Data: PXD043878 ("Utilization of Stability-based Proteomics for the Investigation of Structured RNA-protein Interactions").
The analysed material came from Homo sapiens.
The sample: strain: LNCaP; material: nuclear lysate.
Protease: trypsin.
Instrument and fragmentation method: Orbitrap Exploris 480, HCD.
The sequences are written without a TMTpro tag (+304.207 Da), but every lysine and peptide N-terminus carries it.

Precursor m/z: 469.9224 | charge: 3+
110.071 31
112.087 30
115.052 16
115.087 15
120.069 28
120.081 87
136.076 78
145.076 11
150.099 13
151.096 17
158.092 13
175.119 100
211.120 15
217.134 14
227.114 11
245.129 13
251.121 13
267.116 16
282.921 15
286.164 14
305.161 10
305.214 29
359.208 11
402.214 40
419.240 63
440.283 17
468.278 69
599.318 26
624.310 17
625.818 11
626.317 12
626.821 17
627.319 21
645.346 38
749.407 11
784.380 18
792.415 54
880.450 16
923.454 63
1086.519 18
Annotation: y1 +R = 175.119, y3 +PF = 419.240, b1 +Y = 468.278, b2 +M = 599.318, y1-17 = 158.092, y2-17 = 305.161, y3-17 = 402.214, y5-17 = 645.346, y6-17 = 792.415, y7-17 = 923.454, a1 = 440.283, internal-PF-28 = 217.134, internal-PF = 245.129, imm(R-17) = 112.087, imm(F) = 120.081, imm(Y) = 136.076, whole tag = 305.214
Rank 1: YMFSRPFR (prob. 0.99)
Chemical formula: C60[13C]7H99N15[15N]2O14S
Calculated mass: 1406.7454 Da
Share of listed intensity explained: 67%
Bonds covered: 4 of 7
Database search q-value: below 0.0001
Protein match: Large ribosomal subunit protein eL21 (RPL21, P46778)
Location: 13-20
Taxon: Homo sapiens
Precursor neutral mass: 1406.745 Da
Residues the ladder does not order: F3-R5, P6-F7